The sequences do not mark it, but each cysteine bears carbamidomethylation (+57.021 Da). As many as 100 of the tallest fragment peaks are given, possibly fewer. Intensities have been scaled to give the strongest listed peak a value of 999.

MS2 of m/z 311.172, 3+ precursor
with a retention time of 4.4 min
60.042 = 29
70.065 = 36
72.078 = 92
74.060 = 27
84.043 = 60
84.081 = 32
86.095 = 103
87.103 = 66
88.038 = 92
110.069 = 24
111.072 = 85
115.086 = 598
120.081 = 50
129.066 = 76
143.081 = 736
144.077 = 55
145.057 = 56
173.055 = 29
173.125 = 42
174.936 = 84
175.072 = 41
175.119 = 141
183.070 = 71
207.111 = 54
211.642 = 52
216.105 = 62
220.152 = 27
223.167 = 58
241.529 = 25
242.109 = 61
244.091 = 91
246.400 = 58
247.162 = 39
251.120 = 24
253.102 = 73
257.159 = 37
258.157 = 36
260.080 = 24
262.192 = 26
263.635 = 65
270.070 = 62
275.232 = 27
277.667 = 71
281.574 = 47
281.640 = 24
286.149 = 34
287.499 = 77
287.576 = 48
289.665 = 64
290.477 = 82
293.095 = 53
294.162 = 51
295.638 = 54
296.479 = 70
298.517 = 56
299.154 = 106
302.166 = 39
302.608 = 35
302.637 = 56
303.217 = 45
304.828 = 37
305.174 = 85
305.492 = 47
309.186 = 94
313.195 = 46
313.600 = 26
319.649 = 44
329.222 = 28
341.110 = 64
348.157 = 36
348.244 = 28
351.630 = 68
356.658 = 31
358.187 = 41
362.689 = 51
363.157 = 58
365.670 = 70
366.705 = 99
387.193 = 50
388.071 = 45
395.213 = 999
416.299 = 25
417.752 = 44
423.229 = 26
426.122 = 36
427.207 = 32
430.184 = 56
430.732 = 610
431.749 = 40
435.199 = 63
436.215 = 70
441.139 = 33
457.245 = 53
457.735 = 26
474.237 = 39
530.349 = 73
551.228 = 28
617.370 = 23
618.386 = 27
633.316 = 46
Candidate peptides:
1. AAGDSNLKR [90%]
Modifications: none; Chemical formula: C37H66N14O14; Theoretical neutral mass: 930.4883 Da; Protein's organism: Homo sapiens; Residues the ladder does not order: none
Matched peaks: 84.081 -> immonium K-NH3 | 86.095 -> immonium L/I | 88.038 -> immonium D | 115.086 -> a2+ | 129.066 -> internal AG | 143.081 -> b2+ | 173.055 -> internal GD | 175.119 -> y1+ | 244.091 -> internal AGD | 257.159 -> y4-NH3++ | 303.217 -> y2+ | 305.492 -> precursor-NH3+++ | 309.186 -> y5++ | 358.187 -> y6-NH3++ | 366.705 -> y6++ | 395.213 -> y7++ | 416.299 -> y3+ | 430.732 -> y8++ | 530.349 -> y4+ | 617.370 -> y5+

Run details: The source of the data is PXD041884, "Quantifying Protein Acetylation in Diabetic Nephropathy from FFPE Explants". Species sampled: Homo sapiens. The sample: material: kidney explant tissue (formalin-fixed paraffin-embedded); clinical group: non-diabetic control. Proteolysis: trypsin. Instrument: 6550 iFunnel Q-TOF LC/MS (fragmentation by CID).